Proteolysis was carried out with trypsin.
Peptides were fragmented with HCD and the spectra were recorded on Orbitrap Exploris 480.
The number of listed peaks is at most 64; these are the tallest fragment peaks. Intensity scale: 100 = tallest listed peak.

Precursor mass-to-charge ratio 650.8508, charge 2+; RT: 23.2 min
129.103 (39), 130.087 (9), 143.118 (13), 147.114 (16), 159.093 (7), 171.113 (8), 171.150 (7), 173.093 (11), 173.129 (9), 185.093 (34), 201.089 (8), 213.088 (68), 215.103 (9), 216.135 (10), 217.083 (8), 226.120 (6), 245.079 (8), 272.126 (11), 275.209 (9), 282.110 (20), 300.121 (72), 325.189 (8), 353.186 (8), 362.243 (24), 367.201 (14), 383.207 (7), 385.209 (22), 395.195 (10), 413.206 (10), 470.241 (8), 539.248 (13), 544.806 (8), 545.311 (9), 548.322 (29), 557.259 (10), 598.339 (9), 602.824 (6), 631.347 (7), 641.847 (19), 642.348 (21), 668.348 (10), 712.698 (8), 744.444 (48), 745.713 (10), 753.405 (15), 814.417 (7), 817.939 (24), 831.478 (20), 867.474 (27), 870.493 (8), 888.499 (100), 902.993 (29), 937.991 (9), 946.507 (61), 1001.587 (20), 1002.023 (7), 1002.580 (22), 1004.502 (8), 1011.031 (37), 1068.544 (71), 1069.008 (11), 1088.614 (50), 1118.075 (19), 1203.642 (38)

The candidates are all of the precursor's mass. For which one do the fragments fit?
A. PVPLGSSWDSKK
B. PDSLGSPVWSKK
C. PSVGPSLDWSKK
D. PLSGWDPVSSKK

B. Tally of matched b and y ions: 4 for A, 15 for B, 6 for C and 5 for D.

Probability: 0.99
Annotation: y8 (888.499); b3 (300.121); b2 (213.088); y10 (1088.614); y6 (744.444); y1-18 (129.103); y11 (1203.642); a2 (185.093); y4 (548.322); y3 (362.243); a4 (385.209); prec-18^2+ M+1 (642.348); y7 (831.478); y9 (1001.587); b3-18 (282.110); prec-18^2+ (641.847); y1 (147.114); b6-18 (539.248); LG-28 internal (143.118); a3 (272.126); b4-18 (395.195); b4 (413.206); b6 (557.259); SK internal (216.135); y1-17 (130.087); y2 (275.209); PVWSK internal (598.339); y10^2+ M+1 (545.311); SPVW internal (470.241); y10^2+ (544.806); y8-18 (870.493); LG internal (171.113); PVW internal (383.207); immonium W (159.093)